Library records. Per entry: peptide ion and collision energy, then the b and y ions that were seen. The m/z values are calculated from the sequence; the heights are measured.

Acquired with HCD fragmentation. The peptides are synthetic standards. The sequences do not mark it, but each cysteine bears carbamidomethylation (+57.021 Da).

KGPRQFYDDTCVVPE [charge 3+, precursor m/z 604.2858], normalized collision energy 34
148.060	6	y1
245.113	100	y2
344.182	1	y3
496.751	2	b8++
554.265	5	b9++
604.788	7	b10++
684.804	14	b11++
714.405	1	b6
734.338	7	b12++
783.872	2	b13++
992.495	1	b8
1107.522	1	b9

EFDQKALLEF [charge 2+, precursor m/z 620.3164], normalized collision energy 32
166.086	97	y1
277.118	100	b2
295.129	9	y2
408.213	3	y3
520.204	5	b4
648.299	6	b5
719.336	15	b6
832.420	25	b7
848.488	3	y7
945.504	15	b8
963.515	8	y8
1074.547	4	b9

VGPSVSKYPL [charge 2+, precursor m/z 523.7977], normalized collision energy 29
157.097	8	b2
229.155	52	y2
254.150	1	b3
341.182	4	b4
392.218	10	y3
440.250	2	b5
445.753	100	y8++
458.250	2	b9++
474.263	13	y9++
520.313	3	y4
607.345	15	y5
655.377	1	b7
706.413	7	y6
793.445	9	y7
818.441	9	b8
890.498	2	y8
947.520	5	y9

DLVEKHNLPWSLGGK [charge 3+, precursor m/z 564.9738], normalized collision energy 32
147.113	11	y1
204.134	5	y2
229.118	39	b2
261.156	17	y3
328.187	6	b3
361.695	5	b6++
372.706	36	y7++
374.240	11	y4
418.717	41	b7++
429.248	1	y8++
457.229	2	b4
461.272	49	y5
475.259	10	b8++
523.785	2	b9++
554.799	17	y10++
618.846	12	y11++
647.351	20	y6
660.341	3	b11++
683.367	16	y12++
722.383	8	b6
732.902	44	y13++
744.404	100	y7
745.394	27	b13++
789.444	2	y14++
836.426	13	b7
857.488	8	y8
949.510	9	b8
971.531	9	y9
1108.590	7	y10

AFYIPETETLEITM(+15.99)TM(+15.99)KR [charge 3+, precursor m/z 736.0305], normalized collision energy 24
219.113	8	b2
382.176	24	b3
495.260	5	b4
743.368	2	y12++
807.889	1	y13++
856.416	100	y14++
912.958	12	y15++
994.489	18	y16++